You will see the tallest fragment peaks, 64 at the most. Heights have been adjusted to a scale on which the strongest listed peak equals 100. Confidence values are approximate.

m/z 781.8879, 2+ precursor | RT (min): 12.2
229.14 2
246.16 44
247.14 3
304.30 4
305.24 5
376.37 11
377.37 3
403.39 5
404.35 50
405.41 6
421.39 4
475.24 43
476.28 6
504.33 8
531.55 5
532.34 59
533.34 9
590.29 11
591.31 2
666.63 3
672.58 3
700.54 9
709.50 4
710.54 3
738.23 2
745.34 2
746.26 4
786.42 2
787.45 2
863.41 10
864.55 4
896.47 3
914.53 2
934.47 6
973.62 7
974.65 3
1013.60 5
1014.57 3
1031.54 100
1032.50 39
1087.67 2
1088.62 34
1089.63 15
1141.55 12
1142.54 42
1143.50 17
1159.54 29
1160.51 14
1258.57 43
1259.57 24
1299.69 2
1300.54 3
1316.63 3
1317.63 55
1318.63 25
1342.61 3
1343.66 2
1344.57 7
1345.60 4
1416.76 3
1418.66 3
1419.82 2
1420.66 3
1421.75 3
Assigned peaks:
  229.14 y2-17
  246.16 y2
  376.37 a1
  404.35 b1
  405.41 b1 isotope
  475.24 y5
  476.28 y5 isotope
  504.33 a2
  532.34 b2
  533.34 b2 isotope
  590.29 y6
  591.31 y6 isotope
  672.58 a4
  700.54 b4
  863.41 y9
  864.55 y9 isotope
  934.47 y10
  973.62 b7
  974.65 b7 isotope
  1013.60 y11-18
  1014.57 y11-18 isotope
  1031.54 y11
  1032.50 y11 isotope
  1088.62 b8
  1089.63 b8 isotope
  1141.55 y12-18
  1142.54 y12-17
  1143.50 y12-17 isotope
  1159.54 y12
  1160.51 y12 isotope
  1299.69 b11-18
  1317.63 b11
  1318.63 b11 isotope
Ranking: {"(+304.21)-VQPASGEN(+0.98)GGDAR": "98%"}
Modified residues: an iTRAQ 8-plex tag on the N-terminus and deamidation on N8
Precursor error: -1.7 ppm
Share of listed intensity explained: 81%
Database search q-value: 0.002
Protein match: Oxysterol-binding protein (Osbp, D4A9D8)
Neutral mass: 1561.761 Da
Stretches of unproven order: S5-E7, G9-D11, A12-R13

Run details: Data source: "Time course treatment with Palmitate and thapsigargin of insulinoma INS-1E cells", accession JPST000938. Species: Rattus rattus. The sample was digested using trypsin. MS/MS on LTQ Orbitrap Velos, fragmentation by CID. Fragment masses are of low resolution, good to about 0.5 m/z.